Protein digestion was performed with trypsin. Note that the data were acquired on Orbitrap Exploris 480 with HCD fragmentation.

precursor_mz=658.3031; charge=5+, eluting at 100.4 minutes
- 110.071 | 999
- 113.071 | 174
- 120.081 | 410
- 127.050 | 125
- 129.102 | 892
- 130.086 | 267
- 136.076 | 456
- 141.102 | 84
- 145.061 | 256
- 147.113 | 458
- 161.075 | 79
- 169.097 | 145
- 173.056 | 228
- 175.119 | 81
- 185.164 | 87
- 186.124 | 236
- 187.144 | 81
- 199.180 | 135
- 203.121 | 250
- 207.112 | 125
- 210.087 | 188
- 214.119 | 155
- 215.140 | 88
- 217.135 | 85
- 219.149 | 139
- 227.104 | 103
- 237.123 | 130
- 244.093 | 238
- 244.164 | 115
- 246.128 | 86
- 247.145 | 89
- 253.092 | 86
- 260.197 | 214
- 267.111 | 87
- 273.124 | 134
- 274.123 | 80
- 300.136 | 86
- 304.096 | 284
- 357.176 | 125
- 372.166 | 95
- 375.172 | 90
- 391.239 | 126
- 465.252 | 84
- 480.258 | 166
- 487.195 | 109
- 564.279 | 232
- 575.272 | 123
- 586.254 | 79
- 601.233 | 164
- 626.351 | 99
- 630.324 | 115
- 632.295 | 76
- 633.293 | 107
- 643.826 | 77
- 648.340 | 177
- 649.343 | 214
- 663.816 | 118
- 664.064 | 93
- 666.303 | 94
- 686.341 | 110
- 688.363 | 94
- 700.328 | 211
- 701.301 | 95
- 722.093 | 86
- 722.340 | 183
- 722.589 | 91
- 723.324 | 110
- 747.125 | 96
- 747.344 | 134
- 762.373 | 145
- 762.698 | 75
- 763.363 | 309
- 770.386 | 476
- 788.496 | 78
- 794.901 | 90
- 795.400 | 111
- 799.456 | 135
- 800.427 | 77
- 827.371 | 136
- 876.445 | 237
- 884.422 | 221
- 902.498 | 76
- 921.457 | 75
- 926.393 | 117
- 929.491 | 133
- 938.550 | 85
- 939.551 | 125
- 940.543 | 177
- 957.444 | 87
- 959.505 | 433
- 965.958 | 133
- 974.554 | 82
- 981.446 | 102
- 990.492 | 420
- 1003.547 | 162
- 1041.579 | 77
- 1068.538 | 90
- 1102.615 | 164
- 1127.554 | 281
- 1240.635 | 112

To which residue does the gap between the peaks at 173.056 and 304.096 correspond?
The gap comes to 131.040. The residue that fits is methionine (M), residue mass 131.040.

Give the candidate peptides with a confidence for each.
DGMVSFHDNPEKYNNPAMLHNIDQEMLK (prob. 0.99)

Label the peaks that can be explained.
ion	m/z
H immonium	110.071
y1-H2O	129.102
y13 2+	770.386
y1	147.113
Y immonium	136.076
y8	990.492
F immonium	120.081
y6	763.363
b3	304.096
y9	1127.554
y1-NH3	130.086
a2	145.061
int DQ	244.093
y7	876.445
y9 2+	564.279
b2	173.056
y15 2+	884.422
y2	260.197
y5	648.340
y19 3+	762.373
int PA	169.097
y16 2+	965.958
y3	391.239
int IDQ	357.176
y5-H2O	630.324
y10	1240.635
y11 2+	686.341
int SFHD	487.195
int PE	227.104
int SFH	372.166
int GMVS	375.172
y16-NH3 2+	957.444
int PAM	300.136
int HD	253.092
int PA-CO	141.102

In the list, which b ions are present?
b2 and b3.

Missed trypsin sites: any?
1; cleavage was missed after K12.

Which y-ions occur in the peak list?
y1, y2, y3, y5, y6, y7, y8, y9, y10, y11, y13, y15, y16 and y19.